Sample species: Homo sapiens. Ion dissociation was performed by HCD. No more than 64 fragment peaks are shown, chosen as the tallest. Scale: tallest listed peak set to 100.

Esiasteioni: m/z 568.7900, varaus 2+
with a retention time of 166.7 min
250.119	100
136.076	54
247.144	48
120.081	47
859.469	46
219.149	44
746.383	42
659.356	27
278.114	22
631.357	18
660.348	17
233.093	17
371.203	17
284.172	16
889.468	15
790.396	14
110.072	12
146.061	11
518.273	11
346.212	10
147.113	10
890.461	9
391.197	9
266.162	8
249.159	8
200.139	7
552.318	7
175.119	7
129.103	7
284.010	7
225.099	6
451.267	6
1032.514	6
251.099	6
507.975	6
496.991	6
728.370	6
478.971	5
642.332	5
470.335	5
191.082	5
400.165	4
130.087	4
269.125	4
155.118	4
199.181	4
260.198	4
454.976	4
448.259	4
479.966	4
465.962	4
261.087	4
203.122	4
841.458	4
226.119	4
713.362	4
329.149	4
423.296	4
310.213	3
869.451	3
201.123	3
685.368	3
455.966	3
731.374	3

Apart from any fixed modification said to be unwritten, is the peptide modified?
Negative.

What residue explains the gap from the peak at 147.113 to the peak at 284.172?
The step is 137.059; histidine (H) has residue mass 137.059 and matches it.

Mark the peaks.
a(2) 250.12, Imm-Y 136.08, Imm-F 120.08, y(7) 859.47, y(6) 746.38, b(2) 278.11, y(5) 631.36, y(3) 371.20, y(2) 284.17, Imm-H 110.07, y(4) 518.27, y(1) 147.11, b(3) 391.20, y(2)-H2O 266.16, y(1)-H2O 129.10, SH internal 225.10, y(6)-H2O 728.37, y(1)-NH3 130.09, b(2)-NH3 261.09, y(7)-H2O 841.46

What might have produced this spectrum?
- NYLDLFSHK [99%]
Looks chimeric with: VFVMPNGMLK, 2+, precursor 568.31. Ions: b(2) 247.14, y(2) 260.20, b(3) 346.21, y(4) 448.26, y(6) 659.36, y(7) 790.40, y(8) 889.47